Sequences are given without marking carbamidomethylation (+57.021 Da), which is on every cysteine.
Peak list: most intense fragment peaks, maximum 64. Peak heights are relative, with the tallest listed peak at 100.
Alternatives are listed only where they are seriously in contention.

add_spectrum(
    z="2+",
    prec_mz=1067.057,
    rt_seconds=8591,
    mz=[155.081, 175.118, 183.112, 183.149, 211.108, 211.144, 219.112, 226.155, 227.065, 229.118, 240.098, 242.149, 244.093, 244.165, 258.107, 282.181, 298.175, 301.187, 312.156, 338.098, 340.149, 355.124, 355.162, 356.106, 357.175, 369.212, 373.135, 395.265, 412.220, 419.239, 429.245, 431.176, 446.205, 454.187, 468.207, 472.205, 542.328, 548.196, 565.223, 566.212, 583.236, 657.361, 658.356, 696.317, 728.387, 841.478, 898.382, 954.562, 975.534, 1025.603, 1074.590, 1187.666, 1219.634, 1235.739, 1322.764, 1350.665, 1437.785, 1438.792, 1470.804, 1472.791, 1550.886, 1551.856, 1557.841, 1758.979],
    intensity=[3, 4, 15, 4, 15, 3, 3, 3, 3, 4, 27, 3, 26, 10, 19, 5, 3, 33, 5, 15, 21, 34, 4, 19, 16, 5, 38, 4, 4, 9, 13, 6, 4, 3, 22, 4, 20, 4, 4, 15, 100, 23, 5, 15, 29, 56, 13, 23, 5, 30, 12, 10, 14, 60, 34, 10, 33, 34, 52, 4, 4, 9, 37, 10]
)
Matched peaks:
* 244.165 = y2
* 301.187 = y3
* 429.245 = y4
* 542.328 = y5
* 657.361 = y6
* 728.387 = y7
* 841.478 = y8
* 954.562 = y9
* 1025.603 = y10
* 1235.739 = y12
* 1322.764 = y13
* 1437.785 = y14
* 1550.886 = y15
* 211.108 = b2
* 340.149 = b3
* 468.207 = b4
* 583.236 = b5
* 696.317 = b6
* 898.382 = b8
* 226.155 = y2-H2O
* 412.220 = y4-NH3
* 565.223 = b5-H2O
* 566.212 = b5-NH3
* 183.112 = a2
* 312.156 = a3
* 155.081 = int(GP)
* 183.149 = int(PI-CO)
* 211.144 = int(PI)
* 229.118 = int(VE)
* 240.098 = int(EQ-H2O)
* 242.149 = int(LQ)
* 244.093 = int(QD)
* 258.107 = int(EQ)
* 282.181 = int(PIA)
* 298.175 = int(SPI)
* 355.124 = int(EQD-H2O)
* 357.175 = int(VEQ)
* 369.212 = int(SPIA)
* 373.135 = int(EQD)
* 395.265 = int(PIAI)
* 431.176 = int(DLDS)
* 472.205 = int(VEQD)
* 1438.792 = y14 isotope
Rank 1: [Gln->pyro-Glu]-QVEQDLDSPIAILADLQGPK
Match confidence: 0.99
Other contenders: none
Theoretical neutral mass: 2132.1001 Da; Bonds covered: 16 of 19; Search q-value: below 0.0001; From protein: Pyruvate kinase (pyk, Q5LMG3); Position in protein: 55-74; Order taken from the database: Q1-V2, P9-I10, P19-K20

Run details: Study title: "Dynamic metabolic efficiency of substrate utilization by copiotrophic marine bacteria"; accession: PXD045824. The study covers Alteromonas macleodii and Ruegeria pomeroyi DSS-3. Cleavage enzyme: trypsin. The mass spectrometer used for acquisition was Orbitrap Fusion.